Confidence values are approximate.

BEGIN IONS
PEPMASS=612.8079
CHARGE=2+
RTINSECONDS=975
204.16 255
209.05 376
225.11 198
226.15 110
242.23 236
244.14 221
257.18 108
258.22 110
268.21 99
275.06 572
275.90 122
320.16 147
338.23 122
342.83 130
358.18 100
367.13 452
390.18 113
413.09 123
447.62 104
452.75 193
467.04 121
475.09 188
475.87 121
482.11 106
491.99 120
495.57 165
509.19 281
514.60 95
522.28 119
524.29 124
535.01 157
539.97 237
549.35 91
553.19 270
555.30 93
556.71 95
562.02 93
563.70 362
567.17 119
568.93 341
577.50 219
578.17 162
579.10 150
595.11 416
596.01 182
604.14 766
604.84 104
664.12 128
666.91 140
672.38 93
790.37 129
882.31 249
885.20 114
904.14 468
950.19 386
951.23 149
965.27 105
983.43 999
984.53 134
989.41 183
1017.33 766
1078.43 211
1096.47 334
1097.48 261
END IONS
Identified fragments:
225.11: b2-NH3
242.23: b2
257.18: y2-H2O
258.22: y2-NH3
275.06: y2
390.18: y3
413.09: b4-NH3
604.14: precursor-H2O^2+
664.12: y5
882.31: y7
950.19: b8
951.23: b8 isotope
983.43: y8
984.53: y8 isotope
1078.43: b9
1096.47: y9
1097.48: y9 isotope
Call: KLTSMC[+57.0215]NDKK, 0.99
Mods: carbamidomethylation on C6
Elemental formula: C49H89N15O17S2
Calculated mass: 1223.6002 Da
Explained intensity: 36%
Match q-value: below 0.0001
Measured neutral mass: 1223.601 Da
Order taken from the database: S4-M5, C6-N7

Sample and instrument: The sample was obtained from Bacillus subtilis subsp. subtilis NCIB 3610 = ATCC 6051 = DSM 10. Recorded for this sample: strain: NCIB 3610; material: pellicle biofilm cells; time: 28 h. The sample was digested using trypsin. The data were collected using HCD fragmentation. Fragment tolerance: 0.5 m/z.